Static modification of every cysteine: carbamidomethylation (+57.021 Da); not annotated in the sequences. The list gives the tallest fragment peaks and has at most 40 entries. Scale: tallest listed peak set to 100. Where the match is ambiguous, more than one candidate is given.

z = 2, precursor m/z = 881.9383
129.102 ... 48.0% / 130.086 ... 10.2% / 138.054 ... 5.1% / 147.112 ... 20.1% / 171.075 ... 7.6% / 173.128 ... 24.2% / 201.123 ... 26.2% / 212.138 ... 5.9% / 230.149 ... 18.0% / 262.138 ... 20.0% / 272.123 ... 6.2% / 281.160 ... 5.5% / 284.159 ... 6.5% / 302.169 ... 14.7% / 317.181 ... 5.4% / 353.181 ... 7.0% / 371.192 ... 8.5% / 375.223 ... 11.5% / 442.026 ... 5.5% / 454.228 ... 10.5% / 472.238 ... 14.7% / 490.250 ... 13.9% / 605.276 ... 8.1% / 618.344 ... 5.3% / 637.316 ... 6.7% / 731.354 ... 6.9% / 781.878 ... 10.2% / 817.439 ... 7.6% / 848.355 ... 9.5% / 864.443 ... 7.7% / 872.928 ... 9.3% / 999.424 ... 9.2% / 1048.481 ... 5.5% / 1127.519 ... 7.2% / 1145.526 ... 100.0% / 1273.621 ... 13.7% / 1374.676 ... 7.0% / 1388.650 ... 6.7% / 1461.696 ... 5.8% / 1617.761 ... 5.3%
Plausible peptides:
#1 SLTSTKPTVNEDDLDK - confident
Calculated monoisotopic mass: 1761.8632 Da
Precursor error: -0.7 ppm
Intensity explained: 85%
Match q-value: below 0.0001
Fragment assignments:
129.102 ... 48.0% "y1-H2O" / 130.086 ... 10.2% "y1-NH3" / 138.054 ... 5.1% "?" / 147.112 ... 20.1% "y1" / 171.075 ... 7.6% "?" / 173.128 ... 24.2% "a2" / 201.123 ... 26.2% "b2" / 212.138 ... 5.9% "int TK-H2O" / 230.149 ... 18.0% "int TK" / 262.138 ... 20.0% "y2" / 272.123 ... 6.2% "?" / 281.160 ... 5.5% "?" / 284.159 ... 6.5% "b3-H2O" / 302.169 ... 14.7% "b3" / 317.181 ... 5.4% "int STK" / 353.181 ... 7.0% "?" / 371.192 ... 8.5% "b4-H2O" / 375.223 ... 11.5% "y3" / 442.026 ... 5.5% "?" / 454.228 ... 10.5% "?" / 472.238 ... 14.7% "b5-H2O" / 490.250 ... 13.9% "b5" / 605.276 ... 8.1% "y5" / 618.344 ... 5.3% "b6" / 637.316 ... 6.7% "b12 2+" / 731.354 ... 6.9% "y13 2+" / 781.878 ... 10.2% "y14 2+" / 817.439 ... 7.6% "?" / 848.355 ... 9.5% "y7" / 864.443 ... 7.7% "?" / 872.928 ... 9.3% "precursor-H2O 2+" / 999.424 ... 9.2% "?" / 1048.481 ... 5.5% "y9" / 1127.519 ... 7.2% "y10-H2O" / 1145.526 ... 100.0% "y10" / 1273.621 ... 13.7% "b12" / 1374.676 ... 7.0% "y12" / 1388.650 ... 6.7% "b13" / 1461.696 ... 5.8% "y13" / 1617.761 ... 5.3% "?"

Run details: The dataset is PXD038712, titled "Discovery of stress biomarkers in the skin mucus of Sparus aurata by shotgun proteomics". The sample was prepared from Sparus aurata. Recorded for this sample: material: skin mucus; treatment: hypoxia. Peptides were produced with trypsin as the protease. Tandem mass spectra were obtained on Q Exactive.